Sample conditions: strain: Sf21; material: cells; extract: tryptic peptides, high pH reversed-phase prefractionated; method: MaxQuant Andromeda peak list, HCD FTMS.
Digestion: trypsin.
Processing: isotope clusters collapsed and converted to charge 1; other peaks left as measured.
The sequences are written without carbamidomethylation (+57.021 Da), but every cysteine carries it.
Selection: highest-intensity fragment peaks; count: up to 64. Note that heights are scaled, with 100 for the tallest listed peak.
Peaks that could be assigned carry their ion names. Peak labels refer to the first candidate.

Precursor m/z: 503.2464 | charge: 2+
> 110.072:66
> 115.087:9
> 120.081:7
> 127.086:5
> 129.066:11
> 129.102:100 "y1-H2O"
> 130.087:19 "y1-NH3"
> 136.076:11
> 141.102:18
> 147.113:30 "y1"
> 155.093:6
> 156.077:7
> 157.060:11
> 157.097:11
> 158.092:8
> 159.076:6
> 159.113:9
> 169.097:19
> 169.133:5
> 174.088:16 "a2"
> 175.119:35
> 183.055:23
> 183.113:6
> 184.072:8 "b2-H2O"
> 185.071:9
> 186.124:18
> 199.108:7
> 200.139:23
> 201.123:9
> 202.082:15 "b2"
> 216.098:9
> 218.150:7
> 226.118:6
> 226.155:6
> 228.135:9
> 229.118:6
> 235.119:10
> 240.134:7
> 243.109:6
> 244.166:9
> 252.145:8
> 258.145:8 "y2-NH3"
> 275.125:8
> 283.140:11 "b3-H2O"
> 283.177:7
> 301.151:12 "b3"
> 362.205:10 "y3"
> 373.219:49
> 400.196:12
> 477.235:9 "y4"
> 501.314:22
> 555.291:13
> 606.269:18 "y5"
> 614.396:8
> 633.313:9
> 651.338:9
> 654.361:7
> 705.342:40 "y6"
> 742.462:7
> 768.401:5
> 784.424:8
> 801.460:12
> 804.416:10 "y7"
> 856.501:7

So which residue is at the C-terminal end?
Lysine, written K.

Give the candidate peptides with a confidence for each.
{"NSVVEDSQK": "near certain"}

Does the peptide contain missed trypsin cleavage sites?
Missed sites: 0.

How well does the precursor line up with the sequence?
Error +0.8 ppm vs. calculated m/z 503.2460.

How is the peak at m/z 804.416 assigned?
The peak at m/z 804.416 is the ion y7, which here means the last 7 residues (VVEDSQK), charge 1+.